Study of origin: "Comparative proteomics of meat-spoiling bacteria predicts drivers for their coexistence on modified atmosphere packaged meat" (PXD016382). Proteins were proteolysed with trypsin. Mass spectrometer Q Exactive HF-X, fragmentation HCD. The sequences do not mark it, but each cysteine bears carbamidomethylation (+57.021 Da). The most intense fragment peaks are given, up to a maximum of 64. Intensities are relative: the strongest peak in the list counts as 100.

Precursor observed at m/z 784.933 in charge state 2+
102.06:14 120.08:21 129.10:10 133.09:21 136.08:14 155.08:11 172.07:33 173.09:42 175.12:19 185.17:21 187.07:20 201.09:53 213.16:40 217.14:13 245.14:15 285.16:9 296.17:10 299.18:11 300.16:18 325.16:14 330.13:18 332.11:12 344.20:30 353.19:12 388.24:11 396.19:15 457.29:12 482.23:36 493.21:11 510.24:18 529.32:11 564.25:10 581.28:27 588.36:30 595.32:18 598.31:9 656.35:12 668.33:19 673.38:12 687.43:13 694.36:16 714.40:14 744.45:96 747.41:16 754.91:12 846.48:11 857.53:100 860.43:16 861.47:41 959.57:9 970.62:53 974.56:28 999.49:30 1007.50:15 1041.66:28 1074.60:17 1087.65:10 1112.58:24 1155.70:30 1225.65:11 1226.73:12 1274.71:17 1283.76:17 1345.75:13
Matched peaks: y6 = 656.35, y9 = 999.49, y10 = 1112.58, y11 = 1225.65, b2 = 213.16, b3 = 344.20, b4 = 457.29, y1-H2O = 129.10, a2 = 185.17
Putative IDs:
* VLMLIDDIGDLSHK: 0.90
Elemental formula: C69H117N17O22S; Cleavages seen: 5 of 13; Order taken from the database: V1-L2, D6-I8, G9-K14
Probable second peptide in the scan: GNLGANAILGVSIAAAR (2+, m/z 784.46): b2 = 172.07, y1 = 175.12, b3 = 285.16, y4 = 388.24, y6 = 588.36, b7 = 598.31, y7 = 687.43, y8 = 744.45, y9 = 857.53, y10 = 970.62, y11 = 1041.66, y12 = 1155.70, y14 = 1283.76